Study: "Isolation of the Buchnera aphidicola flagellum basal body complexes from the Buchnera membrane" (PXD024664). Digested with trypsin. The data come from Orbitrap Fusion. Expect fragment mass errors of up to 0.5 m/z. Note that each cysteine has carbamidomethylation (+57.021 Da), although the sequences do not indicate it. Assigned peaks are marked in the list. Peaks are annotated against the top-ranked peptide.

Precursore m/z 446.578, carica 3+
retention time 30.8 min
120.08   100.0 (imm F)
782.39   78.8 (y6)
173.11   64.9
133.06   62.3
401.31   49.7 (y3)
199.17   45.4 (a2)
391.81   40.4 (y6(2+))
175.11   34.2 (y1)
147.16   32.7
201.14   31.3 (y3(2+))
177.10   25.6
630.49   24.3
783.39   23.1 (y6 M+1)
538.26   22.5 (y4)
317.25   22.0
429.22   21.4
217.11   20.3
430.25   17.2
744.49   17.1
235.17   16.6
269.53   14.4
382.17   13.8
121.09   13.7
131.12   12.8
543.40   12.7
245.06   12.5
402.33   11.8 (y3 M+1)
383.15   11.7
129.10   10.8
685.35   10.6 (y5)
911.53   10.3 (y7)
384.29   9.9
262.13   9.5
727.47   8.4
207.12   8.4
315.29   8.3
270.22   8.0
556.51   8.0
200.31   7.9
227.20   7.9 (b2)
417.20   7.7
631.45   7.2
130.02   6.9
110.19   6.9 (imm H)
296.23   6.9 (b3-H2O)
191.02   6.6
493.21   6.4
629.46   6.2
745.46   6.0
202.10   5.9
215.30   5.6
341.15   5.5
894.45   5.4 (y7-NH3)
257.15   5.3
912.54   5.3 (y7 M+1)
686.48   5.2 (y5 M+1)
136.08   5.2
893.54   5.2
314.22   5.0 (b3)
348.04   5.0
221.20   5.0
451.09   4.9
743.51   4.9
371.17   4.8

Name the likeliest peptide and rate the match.
IISLEPFHPER (secure, 99%)

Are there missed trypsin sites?
No.